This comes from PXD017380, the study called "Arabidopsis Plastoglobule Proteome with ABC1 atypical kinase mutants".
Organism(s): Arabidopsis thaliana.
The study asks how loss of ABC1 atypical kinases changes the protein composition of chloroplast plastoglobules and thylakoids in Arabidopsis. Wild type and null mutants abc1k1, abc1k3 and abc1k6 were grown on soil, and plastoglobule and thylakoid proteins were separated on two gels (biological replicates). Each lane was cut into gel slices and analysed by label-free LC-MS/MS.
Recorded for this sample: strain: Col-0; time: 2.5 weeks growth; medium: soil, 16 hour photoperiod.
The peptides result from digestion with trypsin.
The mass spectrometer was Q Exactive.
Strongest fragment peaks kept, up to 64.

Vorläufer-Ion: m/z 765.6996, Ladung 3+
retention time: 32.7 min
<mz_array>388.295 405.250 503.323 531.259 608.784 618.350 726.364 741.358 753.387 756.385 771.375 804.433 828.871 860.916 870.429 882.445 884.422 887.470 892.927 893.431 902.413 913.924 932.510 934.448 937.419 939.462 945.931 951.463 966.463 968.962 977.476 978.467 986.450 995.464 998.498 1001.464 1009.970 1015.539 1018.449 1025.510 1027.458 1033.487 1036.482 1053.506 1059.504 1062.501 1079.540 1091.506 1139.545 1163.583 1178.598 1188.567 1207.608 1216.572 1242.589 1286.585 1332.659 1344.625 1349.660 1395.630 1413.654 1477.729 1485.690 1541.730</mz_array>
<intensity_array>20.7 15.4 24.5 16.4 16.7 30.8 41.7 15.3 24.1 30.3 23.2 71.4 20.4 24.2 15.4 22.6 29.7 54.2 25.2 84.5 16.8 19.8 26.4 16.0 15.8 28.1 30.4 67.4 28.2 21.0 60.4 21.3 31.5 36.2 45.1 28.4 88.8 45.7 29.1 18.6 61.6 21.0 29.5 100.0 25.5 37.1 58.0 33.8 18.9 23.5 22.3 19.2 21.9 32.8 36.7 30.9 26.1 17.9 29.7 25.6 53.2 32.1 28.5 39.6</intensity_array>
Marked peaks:
* 388.295 = y3 +LKK
* 932.510 = y7
* 1079.540 = y8 +M[Oxidation]
* 1207.608 = y9 +Q
* 1541.730 = y12 +GNY
* 771.375 = y12++
* 892.927 = y14++ +NE
* 966.463 = y15++ +F
* 1009.970 = y16++ +S
* 1091.506 = y17++ +Y
* 860.916 = y14-CH4SO++
* 884.422 = y14-NH3++
* 934.448 = y15-CH4SO++
* 1001.464 = y16-NH3++
* 1059.504 = y17-CH4SO++
Putative IDs: {"IYSFNEGNYQM[Oxidation]WDDKLKK": "99%"}
Modifications: oxidation on M11; Formula: C104H151N25O32S; Error: +4.0 ppm; Matched intensity: 23%; Bond coverage: 9 of 17